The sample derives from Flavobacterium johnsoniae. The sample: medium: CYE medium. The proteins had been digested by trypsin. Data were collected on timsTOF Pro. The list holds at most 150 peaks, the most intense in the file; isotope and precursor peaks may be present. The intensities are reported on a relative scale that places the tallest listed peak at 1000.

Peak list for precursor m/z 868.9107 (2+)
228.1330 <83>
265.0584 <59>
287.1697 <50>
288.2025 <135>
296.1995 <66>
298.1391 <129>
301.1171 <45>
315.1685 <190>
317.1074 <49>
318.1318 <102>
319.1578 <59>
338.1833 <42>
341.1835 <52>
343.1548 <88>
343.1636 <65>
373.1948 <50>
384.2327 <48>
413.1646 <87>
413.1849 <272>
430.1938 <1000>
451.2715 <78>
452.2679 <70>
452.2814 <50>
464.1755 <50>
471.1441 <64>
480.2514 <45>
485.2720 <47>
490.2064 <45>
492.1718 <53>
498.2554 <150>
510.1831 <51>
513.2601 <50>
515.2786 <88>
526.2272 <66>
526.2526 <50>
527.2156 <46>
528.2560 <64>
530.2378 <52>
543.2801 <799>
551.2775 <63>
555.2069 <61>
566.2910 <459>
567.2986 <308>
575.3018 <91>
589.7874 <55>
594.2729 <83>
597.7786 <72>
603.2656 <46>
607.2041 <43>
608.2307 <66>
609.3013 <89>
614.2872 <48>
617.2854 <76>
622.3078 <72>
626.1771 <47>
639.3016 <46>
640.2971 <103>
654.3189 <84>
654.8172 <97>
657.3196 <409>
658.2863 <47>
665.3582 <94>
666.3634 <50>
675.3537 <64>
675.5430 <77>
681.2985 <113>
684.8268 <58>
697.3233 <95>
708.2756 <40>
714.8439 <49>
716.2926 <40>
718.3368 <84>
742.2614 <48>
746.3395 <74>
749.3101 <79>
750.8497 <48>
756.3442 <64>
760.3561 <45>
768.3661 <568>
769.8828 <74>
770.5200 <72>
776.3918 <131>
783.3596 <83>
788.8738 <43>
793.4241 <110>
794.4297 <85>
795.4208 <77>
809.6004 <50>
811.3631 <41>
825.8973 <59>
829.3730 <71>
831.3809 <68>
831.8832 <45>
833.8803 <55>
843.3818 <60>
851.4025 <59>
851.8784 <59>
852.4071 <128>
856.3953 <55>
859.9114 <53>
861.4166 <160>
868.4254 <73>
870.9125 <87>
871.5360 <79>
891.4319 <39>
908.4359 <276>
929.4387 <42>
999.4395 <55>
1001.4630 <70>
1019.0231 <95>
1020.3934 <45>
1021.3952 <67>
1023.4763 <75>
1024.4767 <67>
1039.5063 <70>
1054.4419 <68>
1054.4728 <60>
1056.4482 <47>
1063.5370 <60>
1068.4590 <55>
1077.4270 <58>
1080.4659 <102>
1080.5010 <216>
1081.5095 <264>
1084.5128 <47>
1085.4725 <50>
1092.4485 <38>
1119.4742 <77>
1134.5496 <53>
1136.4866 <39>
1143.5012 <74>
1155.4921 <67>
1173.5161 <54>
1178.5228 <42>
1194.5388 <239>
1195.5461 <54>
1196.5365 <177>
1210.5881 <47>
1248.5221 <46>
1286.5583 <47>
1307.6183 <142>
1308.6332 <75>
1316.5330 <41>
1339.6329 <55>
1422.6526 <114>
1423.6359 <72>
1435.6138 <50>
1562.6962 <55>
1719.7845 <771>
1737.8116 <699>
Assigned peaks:
288.2025 y2 +LR
451.2715 y3 +Y
566.2910 y4 +D
665.3582 y5 +V
793.4241 y6 +Q
908.4359 y7 +D
1023.4763 y8 +D
1080.5010 y9 +G
1194.5388 y10 +N
597.7786 y10^2
1307.6183 y11 +L
654.3189 y11^2
1422.6526 y12 +D
768.3661 y13^2 +L
315.1685 b3 +SNL
430.1938 b4 +D
543.2801 b5 +L
657.3196 b6 +N
829.3730 b8 +GD
1286.5583 b12
1562.6962 b14 +YL
776.3918 y6-17
891.4319 y7-17
298.1391 b3-17
413.1646 b4-17
526.2526 b5-17
639.3016 b6-18
640.2971 b6-17
697.3233 b7-17
811.3631 b8-18
1054.4419 b10-18
287.1697 a3
859.9114 precursor-18^2
228.1330 NL internal
343.1636 NLD internal
567.2986 y4 13C
654.8172 y11^2 13C
666.3634 y5 13C
794.4297 y6 13C
1024.4767 y8 13C
1081.5095 y9 13C
1195.5461 y10 13C
Sequence: SNLDLNGDDQVDYLR (confidence 99%)
Formula: C72H113N21O29; Calculated monoisotopic mass: 1735.8013 Da; Precursor error: +3.2 ppm; Explained intensity: 46%; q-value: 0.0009; Neutral mass: 1735.807 Da; Peptide ends: one end was not made by the enzyme; Order not fixed by the main ion series: S1-N2